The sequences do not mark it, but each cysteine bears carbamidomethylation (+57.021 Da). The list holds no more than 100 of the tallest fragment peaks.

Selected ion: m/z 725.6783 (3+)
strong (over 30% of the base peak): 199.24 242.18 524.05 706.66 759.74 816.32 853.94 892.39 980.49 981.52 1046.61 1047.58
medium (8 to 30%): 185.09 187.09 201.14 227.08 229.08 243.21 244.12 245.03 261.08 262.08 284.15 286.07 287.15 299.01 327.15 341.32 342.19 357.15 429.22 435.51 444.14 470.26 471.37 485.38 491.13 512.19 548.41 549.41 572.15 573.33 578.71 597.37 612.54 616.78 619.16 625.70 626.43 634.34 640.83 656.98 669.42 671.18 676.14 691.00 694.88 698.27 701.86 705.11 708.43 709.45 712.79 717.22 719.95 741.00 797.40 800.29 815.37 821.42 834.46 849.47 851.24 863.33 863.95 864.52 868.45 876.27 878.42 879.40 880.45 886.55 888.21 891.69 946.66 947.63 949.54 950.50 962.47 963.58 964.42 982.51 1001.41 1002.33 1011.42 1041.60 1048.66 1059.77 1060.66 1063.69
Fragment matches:
524.05  y10(2+)
548.41  y4
706.66  y6
719.95  precursor-18(3+)
797.40  b8-18
815.37  b8
821.42  y7
868.45  b9-18
878.42  y8
886.55  b9
949.54  y9
1001.41  b10
1046.61  y10
1047.58  y10 isotope
Suggested sequence: LPSDASEDADQPAGDSAIFLR
Confidence: 90%
Modified residues: none
Formula: C92H143N25O36
Monoisotopic mass: 2174.0128 Da
Share of listed intensity explained: 18%
Backbone bonds with an ion: 9 of 20
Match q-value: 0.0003
Source protein: Coiled-coil domain-containing protein 22 (Ccdc22, Q9JIG7)
Residues: 108-128
Taxon: Mus musculus
Neutral mass: 2174.013 Da

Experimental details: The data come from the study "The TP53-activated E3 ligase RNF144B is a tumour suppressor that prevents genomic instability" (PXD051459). The sample derives from Mus musculus. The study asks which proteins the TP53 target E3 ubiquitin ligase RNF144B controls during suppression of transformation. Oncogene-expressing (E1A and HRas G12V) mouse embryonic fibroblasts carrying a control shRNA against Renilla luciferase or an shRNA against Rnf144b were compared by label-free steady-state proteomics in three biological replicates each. Experimental condition: material: oncogene-expressing (E1A, HRas G12V) mouse embryonic fibroblasts; genotype: Rnf144b knockdown (shRNA); medium: DMEM with 10% FBS. Cleavage enzyme: trypsin. For these measurements the instrument was Orbitrap Eclipse and fragmentation was done by HCD. MS2 resolution: low (0.5 m/z tolerance).